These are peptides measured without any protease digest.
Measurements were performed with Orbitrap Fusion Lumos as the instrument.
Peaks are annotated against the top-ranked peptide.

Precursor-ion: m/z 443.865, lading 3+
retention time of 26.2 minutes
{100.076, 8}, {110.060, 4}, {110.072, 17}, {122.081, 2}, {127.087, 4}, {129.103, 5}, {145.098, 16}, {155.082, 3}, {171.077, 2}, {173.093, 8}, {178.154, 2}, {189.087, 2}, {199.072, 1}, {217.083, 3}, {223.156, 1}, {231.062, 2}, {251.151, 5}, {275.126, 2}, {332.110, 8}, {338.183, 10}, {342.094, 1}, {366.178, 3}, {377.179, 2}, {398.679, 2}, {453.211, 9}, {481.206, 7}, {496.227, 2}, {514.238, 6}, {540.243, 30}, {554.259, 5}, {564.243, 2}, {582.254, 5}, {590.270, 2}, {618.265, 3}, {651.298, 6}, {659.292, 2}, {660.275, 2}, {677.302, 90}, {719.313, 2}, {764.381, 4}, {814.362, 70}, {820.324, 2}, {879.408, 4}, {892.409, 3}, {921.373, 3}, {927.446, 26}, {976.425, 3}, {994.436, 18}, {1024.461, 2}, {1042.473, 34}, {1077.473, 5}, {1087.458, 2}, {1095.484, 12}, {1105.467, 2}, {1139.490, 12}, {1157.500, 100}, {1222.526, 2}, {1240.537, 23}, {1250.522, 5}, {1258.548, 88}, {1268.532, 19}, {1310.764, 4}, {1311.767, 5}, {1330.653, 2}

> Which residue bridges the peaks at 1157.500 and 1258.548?
The difference is 101.048, which corresponds to threonine (T), residue mass 101.048.

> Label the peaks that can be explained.
y2 (338.183) | y3 (453.211) | y4 (540.243) | y5 (677.302) | y6 (814.362) | y7 (927.446) | y8 (1042.473) | y9 (1157.500) | y10 (1258.548) | b2 (173.093) | y5-H2O (659.292) | y5-NH3 (660.275) | y6-H2O++ (398.679) | y8-H2O (1024.461) | y9-H2O (1139.490) | y10-H2O (1240.537) | b2-H2O (155.082) | a2 (145.098) | internal TD-CO (189.087) | internal TD-H2O (199.072) | internal TD (217.083) | internal LH-CO (223.156) | internal DD (231.062) | internal LH (251.151) | internal HH (275.126) | internal TDD (332.110) | internal DLH (366.178) | internal DDLH (481.206) | internal HSDR (496.227) | immonium H (110.072)

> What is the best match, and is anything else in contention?
ATDDLHHSDRY (prob. 0.99)